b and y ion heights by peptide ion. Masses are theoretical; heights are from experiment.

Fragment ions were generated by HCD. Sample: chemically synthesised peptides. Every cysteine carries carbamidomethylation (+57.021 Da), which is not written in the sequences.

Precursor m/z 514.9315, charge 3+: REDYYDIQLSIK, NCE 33
147.113=22.9 [y1]
260.197=11.9 [y2]
347.229=22.2 [y3]
351.231=2.0 [y6^2+]
401.178=72.8 [b3]
460.313=25.9 [y4]
564.241=86.2 [b4]
588.372=29.2 [y5]
701.456=18.7 [y6]
727.305=19.4 [b5]
816.483=26.8 [y7]
842.332=100.0 [b6]
955.416=9.4 [b7]
1083.474=3.5 [b8]

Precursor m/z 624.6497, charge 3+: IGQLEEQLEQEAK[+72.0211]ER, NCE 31
171.113=33.4 [b2]
175.119=86.8 [y1]
252.642=5.4 [y3^2+]
299.171=50.9 [b3]
304.162=72.3 [y2]
412.255=8.1 [b4]
416.712=6.5 [y6^2+]
504.278=33.4 [y3]
541.298=40.6 [b5]
575.315=95.1 [y4]
670.341=9.8 [b6]
704.357=80.1 [y5]
784.894=1.3 [b13^2+]
798.399=40.4 [b7]
832.416=100.0 [y6]
849.415=2.0 [b14^2+]
911.483=19.3 [b8]
961.458=34.9 [y7]
1040.526=9.0 [b9]
1074.543=12.2 [y8]
1202.601=1.8 [y9]
1297.627=0.7 [b11]
1368.664=3.0 [b12]
1460.686=2.5 [y11]
1573.770=0.7 [y12]

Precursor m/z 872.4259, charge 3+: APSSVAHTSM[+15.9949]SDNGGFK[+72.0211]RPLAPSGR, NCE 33
169.097=18.1 [b2]
175.119=25.9 [y1]
256.129=23.5 [b3]
343.161=19.3 [b4]
416.225=22.5 [y4]
442.230=23.8 [b5]
487.262=10.1 [y5]
513.267=19.8 [b6]
650.326=24.3 [b7]
657.867=9.1 [y12^2+]
697.399=53.1 [y7]
714.889=100.0 [y13^2+]
751.373=12.4 [b8]
815.918=23.6 [y15^2+]
932.952=30.1 [y17^2+]
983.476=51.2 [y18^2+]
1052.005=67.7 [y19^2+]
1087.524=55.0 [y20^2+]
1192.569=44.5 [b23^2+]
1224.090=24.6 [y23^2+]
1428.771=17.0 [y13]

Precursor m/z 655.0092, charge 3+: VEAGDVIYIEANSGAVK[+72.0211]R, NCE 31
175.119=94.3 [y1]
229.118=100.0 [b2]
300.155=8.0 [b3]
345.201=18.3 [y6^2+]
357.177=18.6 [b4]
375.235=69.5 [y2]
472.204=42.0 [b5]
474.303=24.6 [y3]
545.341=33.0 [y4]
571.272=39.9 [b6]
602.362=95.5 [y5]
640.336=38.0 [y11^2+]
684.356=57.6 [b7]
689.394=79.2 [y6]
746.412=7.5 [y13^2+]
803.437=89.6 [y7]
847.420=51.3 [b8]
874.474=41.5 [y8]
960.504=8.9 [b9]
1003.517=46.4 [y9]
1116.601=17.8 [y10]
1392.748=8.6 [y12]
1491.817=2.1 [y13]

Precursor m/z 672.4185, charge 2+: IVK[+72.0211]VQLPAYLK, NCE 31
147.113=26.0 [y1]
213.160=36.1 [b2]
260.197=18.8 [y2]
413.276=70.4 [b3]
423.260=9.6 [y3]
494.297=1.3 [y4]
512.344=4.9 [b4]
566.342=9.9 [y9^2+]
591.350=100.0 [y5]
640.403=6.7 [b5]
704.434=34.1 [y6]
753.487=2.7 [b6]
832.493=69.5 [y7]
921.577=0.8 [b8]
931.561=67.5 [y8]
1084.640=1.8 [b9]
1131.677=41.3 [y9]
1230.746=2.5 [y10]

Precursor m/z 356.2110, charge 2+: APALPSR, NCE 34
169.097=66.0 [b2]
175.119=42.6 [y1]
236.648=0.9 [y4^2+]
240.134=13.4 [b3]
262.151=2.8 [y2]
272.166=4.1 [y5^2+]
320.692=12.0 [y6^2+]
353.218=0.8 [b4]
359.204=80.2 [y3]
472.288=47.3 [y4]
543.325=100.0 [y5]
640.378=14.9 [y6]

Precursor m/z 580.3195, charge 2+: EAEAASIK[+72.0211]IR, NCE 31
175.119=24.6 [y1]
201.087=49.8 [b2]
288.203=15.0 [y2]
330.130=16.4 [b3]
344.721=1.5 [y5^2+]
380.240=2.6 [y6^2+]
401.167=5.4 [b4]
472.204=1.7 [b5]
480.280=0.5 [y8^2+]
488.319=31.2 [y3]
559.236=1.6 [b6]
601.403=22.4 [y4]
688.435=100.0 [y5]
759.472=72.0 [y6]
830.509=48.8 [y7]
959.552=23.1 [y8]
1030.589=0.3 [y9]

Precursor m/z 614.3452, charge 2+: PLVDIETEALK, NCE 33
147.113=25.6 [y1]
211.144=90.2 [b2]
260.197=6.9 [y2]
310.213=12.1 [b3]
331.234=13.9 [y3]
425.239=23.1 [b4]
460.277=5.6 [y4]
538.324=3.6 [b5]
561.324=17.0 [y5]
667.366=3.4 [b6]
690.367=20.6 [y6]
768.414=2.4 [b7]
803.451=24.8 [y7]
897.456=1.8 [b8]
918.478=68.9 [y8]
968.494=3.4 [b9]
1017.546=100.0 [y9]
1130.630=34.4 [y10]